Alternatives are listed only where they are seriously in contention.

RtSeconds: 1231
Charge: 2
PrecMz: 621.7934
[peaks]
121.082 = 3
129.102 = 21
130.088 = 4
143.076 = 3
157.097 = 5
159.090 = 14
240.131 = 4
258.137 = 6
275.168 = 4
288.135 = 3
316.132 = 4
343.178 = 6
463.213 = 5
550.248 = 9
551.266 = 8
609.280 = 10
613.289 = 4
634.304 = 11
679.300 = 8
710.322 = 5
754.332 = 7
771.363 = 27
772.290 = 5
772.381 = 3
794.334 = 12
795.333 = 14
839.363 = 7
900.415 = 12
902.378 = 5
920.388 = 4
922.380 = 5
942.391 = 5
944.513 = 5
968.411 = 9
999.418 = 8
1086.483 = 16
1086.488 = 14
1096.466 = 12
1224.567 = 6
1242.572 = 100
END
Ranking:
1. GVWEHTEEQK [firm, 99%]
Molecular formula: C54H79N15O19
Calculated monoisotopic mass: 1241.5677 Da
Error: +3.7 ppm
Explained intensity: 66%
Cleavages seen: 8 of 9
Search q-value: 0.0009
Source protein: Vitellogenin-1 (A0A1Z5LIL2)
Taxon: Ornithodoros moubata
Order taken from the database: G1-V2
Identified fragments: 129.10 = a2; 130.09 = y1-17; 157.10 = b2; 159.09 = imm. W; 275.17 = y2; 343.18 = b3; 609.28 = b5; 613.29 = prec-17^2; 634.30 = y5; 710.32 = b6; 754.33 = y6-17; 771.36 = y6; 839.36 = b7; 900.42 = y7; 968.41 = b8; 1086.48 = y8; 1096.47 = b9; 1242.57 = prec

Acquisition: Sample source (organism): Ornithodoros moubata. Sample conditions: material: saliva; time: adult. Peptides were produced with trypsin as the protease. Recorded on TripleTOF 6600.